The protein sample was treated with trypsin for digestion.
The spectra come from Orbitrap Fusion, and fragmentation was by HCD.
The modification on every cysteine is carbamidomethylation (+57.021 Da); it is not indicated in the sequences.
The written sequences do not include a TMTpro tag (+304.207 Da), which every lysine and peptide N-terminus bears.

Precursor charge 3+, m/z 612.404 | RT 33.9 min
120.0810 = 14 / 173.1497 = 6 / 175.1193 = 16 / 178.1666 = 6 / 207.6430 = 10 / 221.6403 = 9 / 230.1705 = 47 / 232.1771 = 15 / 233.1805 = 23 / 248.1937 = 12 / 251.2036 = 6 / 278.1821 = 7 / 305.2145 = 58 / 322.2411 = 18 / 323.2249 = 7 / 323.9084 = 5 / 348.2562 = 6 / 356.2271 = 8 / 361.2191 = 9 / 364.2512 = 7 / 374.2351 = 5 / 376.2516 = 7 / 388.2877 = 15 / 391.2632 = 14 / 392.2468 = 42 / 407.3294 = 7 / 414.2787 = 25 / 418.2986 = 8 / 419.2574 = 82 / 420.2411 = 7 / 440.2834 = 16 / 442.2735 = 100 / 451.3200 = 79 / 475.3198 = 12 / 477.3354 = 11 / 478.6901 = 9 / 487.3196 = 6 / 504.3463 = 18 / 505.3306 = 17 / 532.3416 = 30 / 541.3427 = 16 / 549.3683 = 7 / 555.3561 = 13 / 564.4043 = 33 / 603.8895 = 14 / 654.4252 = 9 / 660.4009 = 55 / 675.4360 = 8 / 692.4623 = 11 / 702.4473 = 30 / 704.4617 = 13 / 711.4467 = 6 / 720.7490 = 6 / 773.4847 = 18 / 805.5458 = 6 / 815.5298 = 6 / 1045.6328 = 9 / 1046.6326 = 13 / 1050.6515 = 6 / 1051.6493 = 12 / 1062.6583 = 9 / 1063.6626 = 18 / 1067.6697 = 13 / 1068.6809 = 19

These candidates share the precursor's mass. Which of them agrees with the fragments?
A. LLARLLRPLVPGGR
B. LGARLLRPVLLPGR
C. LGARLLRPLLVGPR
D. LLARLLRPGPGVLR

B
Matching the b and y ions to the spectrum gives 2 for A, 11 for B, 8 for C and 3 for D.

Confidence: secure
Ion assignments: 175.1193 [y1], 442.2735 [y4], 221.6403 [y4^2], 555.3561 [y5], 278.1821 [y5^2], 654.4252 [y6], 376.2516 [y7^2], 418.2986 [b1], 475.3198 [b2], 702.4473 [b4], 815.5298 [b5], 305.2145 [tag ion]